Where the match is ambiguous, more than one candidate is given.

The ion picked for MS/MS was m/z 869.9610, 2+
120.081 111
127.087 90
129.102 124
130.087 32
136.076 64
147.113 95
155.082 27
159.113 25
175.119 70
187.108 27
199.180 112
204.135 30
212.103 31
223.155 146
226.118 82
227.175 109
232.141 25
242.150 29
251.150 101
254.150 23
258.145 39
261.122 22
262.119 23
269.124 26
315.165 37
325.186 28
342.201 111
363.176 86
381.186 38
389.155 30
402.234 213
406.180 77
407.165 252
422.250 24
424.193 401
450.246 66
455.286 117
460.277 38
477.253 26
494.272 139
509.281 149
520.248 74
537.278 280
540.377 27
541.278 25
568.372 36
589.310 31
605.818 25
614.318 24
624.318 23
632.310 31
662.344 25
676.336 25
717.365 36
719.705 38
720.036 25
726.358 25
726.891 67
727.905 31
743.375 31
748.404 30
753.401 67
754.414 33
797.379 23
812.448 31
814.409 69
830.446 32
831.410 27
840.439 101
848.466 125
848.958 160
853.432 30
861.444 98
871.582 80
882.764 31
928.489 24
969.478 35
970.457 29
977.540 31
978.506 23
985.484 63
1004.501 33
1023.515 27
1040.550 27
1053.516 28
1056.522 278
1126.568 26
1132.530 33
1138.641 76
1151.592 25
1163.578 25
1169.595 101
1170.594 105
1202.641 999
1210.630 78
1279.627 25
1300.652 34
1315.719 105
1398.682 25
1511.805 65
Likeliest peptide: [+43.0058]-DKHIPQFLQEALEK
Est. probability: 0.99
Modifications: carbamylation on the N-terminus | Calculated monoisotopic mass: 1737.9050 Da | Precursor error: +1.4 ppm | Bonds covered: 9 of 13 | From protein: General transcription factor 3C polypeptide 4 (GTF3C4, Q9UKN8) | Precursor neutral mass: 1737.907 Da | Residues the ladder does not order: D1-K2, P5-Q6, A11-E13
Assignments:
- 147.113: y1
- 460.277: y4
- 589.310: y5
- 717.365: y6
- 830.446: y7
- 977.540: y8
- 1202.641: y10
- 1315.719: y11
- 726.891: y12 2+
- 424.193: b3
- 537.278: b4
- 1279.627: b10
- 129.102: y1-H2O
- 130.087: y1-NH3
- 258.145: y2-H2O
- 812.448: y7-H2O
- 269.124: b2-H2O
- 406.180: b3-H2O
- 407.165: b3-NH3
- 520.248: b4-NH3
- 509.281: a4
- 861.444: precursor-NH3 2+
- 743.375: internal PQFLQE
- 120.081: Imm-F

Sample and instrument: Biological source: Homo sapiens. The protease used was trypsin. For these spectra the fragmentation method was HCD.